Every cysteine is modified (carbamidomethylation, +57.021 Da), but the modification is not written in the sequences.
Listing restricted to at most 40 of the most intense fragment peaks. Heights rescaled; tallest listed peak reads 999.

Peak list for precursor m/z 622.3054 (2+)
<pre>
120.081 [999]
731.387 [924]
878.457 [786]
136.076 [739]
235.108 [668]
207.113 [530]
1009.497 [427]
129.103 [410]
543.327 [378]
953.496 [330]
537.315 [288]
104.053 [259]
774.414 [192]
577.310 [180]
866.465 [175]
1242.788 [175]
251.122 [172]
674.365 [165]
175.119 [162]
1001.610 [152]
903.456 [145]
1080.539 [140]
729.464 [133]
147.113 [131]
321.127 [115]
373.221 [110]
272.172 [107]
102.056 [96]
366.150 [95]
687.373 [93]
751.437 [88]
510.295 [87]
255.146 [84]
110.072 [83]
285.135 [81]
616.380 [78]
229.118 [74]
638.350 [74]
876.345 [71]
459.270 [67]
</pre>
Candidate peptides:
* YAMFGMGITPR: 90%
Modifications: none | Chemical formula: C56H86N14O14S2 | Intensity explained: 65% | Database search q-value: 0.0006 | Taxon: Trypanosoma brucei | Order taken from the database: G7-I8
Peak labels: 104.05 = M immonium, 120.08 = F immonium, 136.08 = Y immonium, 175.12 = y(1), 207.11 = a(2), 235.11 = b(2), 255.15 = y(2)-NH3, 272.17 = y(2), 366.15 = b(3), 373.22 = y(3), 543.33 = y(5), 674.37 = y(6), 731.39 = y(7), 878.46 = y(8), 1009.50 = y(9), 1080.54 = y(10)

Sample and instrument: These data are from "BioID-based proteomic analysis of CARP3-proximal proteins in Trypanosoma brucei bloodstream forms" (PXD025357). The biological source of the sample is Trypanosoma brucei. Recorded for this sample: material: cells; time: bloodstream form. The peptides result from digestion with trypsin. The data come from Q Exactive. Fragment m/z values are singly charged equivalents where a charge could be assigned, and as recorded otherwise.